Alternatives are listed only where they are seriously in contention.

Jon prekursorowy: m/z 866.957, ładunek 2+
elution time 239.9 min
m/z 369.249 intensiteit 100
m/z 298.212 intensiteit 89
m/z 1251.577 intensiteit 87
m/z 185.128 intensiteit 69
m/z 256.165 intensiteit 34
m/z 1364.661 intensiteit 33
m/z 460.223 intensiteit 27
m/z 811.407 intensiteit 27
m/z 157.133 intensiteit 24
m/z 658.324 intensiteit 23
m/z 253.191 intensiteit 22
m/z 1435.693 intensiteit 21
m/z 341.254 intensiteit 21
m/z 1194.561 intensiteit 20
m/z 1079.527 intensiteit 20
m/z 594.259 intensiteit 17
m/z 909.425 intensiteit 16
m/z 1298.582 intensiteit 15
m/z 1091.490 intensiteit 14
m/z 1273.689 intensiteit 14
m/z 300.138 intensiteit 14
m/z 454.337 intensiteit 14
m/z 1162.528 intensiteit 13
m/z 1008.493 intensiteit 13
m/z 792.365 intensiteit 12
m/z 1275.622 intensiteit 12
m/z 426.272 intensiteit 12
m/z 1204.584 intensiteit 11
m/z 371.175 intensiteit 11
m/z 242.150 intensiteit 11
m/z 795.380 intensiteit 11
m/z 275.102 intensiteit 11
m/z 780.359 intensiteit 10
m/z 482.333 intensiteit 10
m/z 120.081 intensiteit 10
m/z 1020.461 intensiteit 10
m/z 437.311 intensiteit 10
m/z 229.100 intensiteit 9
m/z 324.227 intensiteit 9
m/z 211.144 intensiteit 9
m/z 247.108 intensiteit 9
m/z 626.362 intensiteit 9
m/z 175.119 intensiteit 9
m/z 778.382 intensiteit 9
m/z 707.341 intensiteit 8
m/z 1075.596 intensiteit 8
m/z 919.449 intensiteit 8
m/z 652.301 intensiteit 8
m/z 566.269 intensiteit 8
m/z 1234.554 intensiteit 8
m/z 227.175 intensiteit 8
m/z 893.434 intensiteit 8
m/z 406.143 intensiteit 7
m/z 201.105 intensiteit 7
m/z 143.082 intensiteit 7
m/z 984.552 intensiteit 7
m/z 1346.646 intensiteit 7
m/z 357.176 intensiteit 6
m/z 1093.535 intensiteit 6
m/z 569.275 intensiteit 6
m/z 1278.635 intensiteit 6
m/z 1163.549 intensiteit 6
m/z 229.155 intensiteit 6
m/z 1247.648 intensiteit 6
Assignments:
b4	369.249
b3	298.212
y13	1251.577
b2	185.128
internal-AIA	256.165
y14	1364.661
y5	460.223
a2	157.133
y7	658.324
y15	1435.693
a4	341.254
y12	1194.561
y11	1079.527
y9	909.425
b13	1273.689
internal-PMA	300.138
a5	454.337
y10	1008.493
internal-PMAA	371.175
internal-ALG	242.150
y8	795.380
b5	482.333
internal-PM	229.100
b11	1075.596
y13-NH3	1234.554
internal-PM-CO	201.105
y2-H2O	143.082
y14-H2O	1346.646
internal-ALGD	357.176
internal-PTPMAA	569.275
Proposed peptide: LAIALGDAVNHPTPMAAA (prob. 99%)
Modified residues: none; Formula: C76H125N21O23S; Bonds covered: 11 of 17; From protein: Cytokine-like nuclear factor N-PAC (GLYR1, Q49A26); Observed mass: 1731.899 Da; Residues whose order the peaks leave open: L1-A2, P12-T13, P14-A18

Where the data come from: Source organism: Homo sapiens. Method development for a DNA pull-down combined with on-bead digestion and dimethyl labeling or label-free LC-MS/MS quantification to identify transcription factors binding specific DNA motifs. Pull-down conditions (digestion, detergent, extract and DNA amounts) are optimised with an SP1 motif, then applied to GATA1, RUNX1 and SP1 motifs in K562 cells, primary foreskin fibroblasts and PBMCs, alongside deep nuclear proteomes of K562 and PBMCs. The sample: material: peripheral blood mononuclear cell nuclear extract; treatment: none (nuclear proteome); extract: nuclear extract, FASP digest; method: label-free, SAX fractionation; fraction: SAX pH 11. Fragmented using HCD.